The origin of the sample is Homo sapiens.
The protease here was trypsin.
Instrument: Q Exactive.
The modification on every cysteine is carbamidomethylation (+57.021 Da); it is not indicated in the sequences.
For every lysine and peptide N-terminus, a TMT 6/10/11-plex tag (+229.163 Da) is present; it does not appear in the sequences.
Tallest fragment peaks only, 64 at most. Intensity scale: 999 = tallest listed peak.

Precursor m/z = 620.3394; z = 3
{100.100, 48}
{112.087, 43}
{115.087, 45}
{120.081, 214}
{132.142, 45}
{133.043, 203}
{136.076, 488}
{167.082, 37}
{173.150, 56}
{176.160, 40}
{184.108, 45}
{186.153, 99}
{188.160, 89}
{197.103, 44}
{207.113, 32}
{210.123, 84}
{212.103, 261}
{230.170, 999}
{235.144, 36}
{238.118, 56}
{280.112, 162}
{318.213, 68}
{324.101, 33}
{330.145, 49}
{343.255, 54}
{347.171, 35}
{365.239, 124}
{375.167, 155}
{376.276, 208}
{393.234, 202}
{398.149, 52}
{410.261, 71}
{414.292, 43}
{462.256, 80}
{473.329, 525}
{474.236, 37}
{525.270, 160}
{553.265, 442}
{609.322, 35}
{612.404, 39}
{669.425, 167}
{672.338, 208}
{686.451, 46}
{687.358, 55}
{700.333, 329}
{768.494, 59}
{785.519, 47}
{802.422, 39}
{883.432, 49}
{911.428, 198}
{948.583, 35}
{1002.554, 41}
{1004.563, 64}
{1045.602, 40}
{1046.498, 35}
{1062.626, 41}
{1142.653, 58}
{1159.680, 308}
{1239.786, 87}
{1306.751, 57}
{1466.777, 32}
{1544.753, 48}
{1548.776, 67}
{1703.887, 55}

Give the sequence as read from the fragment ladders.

Precursor: m/z 620.3394; charge: 3+; neutral mass: 1857.996 Da.

The y ladder begins at 19.018 (water plus a proton) and is read from the C-terminus:
y1 376.276: +357.258 = K(+229.16)
y2 473.329: +97.053 = P
y4 686.451: +213.122 = possibly G + R, or N + V (order not shown)
y5 785.519: +99.068 = V
y6 948.583: +163.064 = Y
y7 1062.626: +114.043 = N
y8 1159.680: +97.054 = P
y9 1306.751: +147.071 = F
y10 1466.777: +160.026 = C(+57.02)
Last y ion to MH+: 392.23 = Y with the terminal +229.16

b ions in order from the N-terminus, measured from a proton (1.007):
b1 393.234: +392.227 = Y with the terminal +229.16
b2 553.265: +160.031 = C(+57.02)
b3 700.333: +147.068 = F
b5 911.428: +211.095 = possibly N + P (order not shown)

Result: YCFPNYV<gap 213.122>PK, incomplete where a mass is shown.

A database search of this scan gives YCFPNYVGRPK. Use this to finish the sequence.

213.122 = GR (calculated 213.123)
Whole peptide: calculated 1857.997 Da, measured 1857.996.

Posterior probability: 99%
Peak assignments: 230.170: intact tag | 473.329: y2 | 136.076: immonium Y | 553.265: b2 | 700.333: b3 | 1159.680: y8 | 212.103: int(PN) | 120.081: immonium F | 376.276: y1 | 672.338: a3 | 133.043: immonium C(cam) | 393.234: b1 | 911.428: b5 | 669.425: y4-NH3 | 525.270: a2 | 375.167: int(PNY) | 365.239: a1 | 768.494: y5-NH3 | 1142.653: y8-NH3 | 1306.751: y9 | 687.358: int(PNYVGR) | 883.432: a5 | 785.519: y5 | 686.451: y4 | 184.108: int(PN-CO) | 112.087: immonium R-NH3 | 1062.626: y7 | 1045.602: y7-NH3 | 612.404: y3-NH3 | 474.236: int(PNYV) | 948.583: y6 | 1466.777: y10